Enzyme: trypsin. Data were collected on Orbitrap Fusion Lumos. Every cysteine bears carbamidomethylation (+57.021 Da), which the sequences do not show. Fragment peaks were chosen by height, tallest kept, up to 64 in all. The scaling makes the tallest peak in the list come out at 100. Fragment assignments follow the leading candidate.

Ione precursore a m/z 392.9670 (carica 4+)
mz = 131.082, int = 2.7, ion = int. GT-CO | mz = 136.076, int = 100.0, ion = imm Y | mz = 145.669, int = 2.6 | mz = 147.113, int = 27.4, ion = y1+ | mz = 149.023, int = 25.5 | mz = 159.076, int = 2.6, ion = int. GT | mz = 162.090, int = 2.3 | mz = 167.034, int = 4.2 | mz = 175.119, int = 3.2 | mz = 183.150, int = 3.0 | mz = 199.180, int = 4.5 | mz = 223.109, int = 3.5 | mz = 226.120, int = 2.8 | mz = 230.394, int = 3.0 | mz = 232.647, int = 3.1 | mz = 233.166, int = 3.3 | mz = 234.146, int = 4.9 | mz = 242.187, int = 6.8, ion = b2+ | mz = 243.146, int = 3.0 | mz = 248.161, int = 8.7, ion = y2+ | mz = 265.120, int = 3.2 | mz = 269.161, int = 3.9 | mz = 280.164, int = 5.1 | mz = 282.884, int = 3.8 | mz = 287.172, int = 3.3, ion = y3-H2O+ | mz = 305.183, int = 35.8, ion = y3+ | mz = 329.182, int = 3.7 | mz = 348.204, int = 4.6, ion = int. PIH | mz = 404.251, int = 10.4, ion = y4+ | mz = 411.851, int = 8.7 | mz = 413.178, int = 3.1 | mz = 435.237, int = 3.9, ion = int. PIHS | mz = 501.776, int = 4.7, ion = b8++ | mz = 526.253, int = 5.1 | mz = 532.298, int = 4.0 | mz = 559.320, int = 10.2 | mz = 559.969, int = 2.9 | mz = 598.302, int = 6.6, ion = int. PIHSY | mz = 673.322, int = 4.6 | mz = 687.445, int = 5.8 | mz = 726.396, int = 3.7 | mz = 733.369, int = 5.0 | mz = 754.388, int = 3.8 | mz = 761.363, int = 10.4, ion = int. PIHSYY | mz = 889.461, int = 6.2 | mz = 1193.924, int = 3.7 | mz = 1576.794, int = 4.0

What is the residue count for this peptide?
The peptide has 13 residues.

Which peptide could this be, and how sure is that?
IKPIHSYYYVGTK - confident

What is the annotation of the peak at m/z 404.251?
Identity of m/z 404.251: y4+ - the last 4 residues (VGTK), charge 1+.